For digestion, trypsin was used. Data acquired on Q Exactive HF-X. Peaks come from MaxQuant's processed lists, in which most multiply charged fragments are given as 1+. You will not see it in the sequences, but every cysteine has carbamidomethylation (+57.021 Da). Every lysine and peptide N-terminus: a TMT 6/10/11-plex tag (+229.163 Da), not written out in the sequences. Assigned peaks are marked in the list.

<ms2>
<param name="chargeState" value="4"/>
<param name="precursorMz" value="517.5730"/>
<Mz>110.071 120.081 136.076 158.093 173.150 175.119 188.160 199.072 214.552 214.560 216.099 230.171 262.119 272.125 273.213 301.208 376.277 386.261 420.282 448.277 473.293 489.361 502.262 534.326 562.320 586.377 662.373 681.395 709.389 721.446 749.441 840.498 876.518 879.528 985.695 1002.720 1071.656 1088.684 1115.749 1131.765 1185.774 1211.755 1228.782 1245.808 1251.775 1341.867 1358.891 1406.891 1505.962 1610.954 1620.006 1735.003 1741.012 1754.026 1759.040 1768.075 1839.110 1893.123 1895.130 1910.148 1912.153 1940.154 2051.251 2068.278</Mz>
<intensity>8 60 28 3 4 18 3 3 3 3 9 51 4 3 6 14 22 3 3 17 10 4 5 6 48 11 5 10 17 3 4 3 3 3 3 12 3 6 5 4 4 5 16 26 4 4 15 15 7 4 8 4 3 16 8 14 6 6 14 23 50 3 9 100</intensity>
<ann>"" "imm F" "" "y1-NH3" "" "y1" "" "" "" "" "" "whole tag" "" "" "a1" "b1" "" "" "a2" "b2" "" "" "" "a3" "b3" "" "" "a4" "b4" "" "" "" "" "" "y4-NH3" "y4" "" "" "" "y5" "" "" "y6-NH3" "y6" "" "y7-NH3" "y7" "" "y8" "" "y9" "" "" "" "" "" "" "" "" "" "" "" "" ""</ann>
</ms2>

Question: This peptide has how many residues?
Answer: Peptide length = 11 residues.

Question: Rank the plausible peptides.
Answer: AFNFLNEIKKR (confidence 0.99)

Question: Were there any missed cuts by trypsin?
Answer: Cleavage was missed after K9 and K10, for a total of 2.

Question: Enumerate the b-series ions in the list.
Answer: b1, b2, b3 and b4.

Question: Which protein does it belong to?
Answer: Vesicle-associated membrane protein 7 (VAMP7, P51809), residues 75 to 85.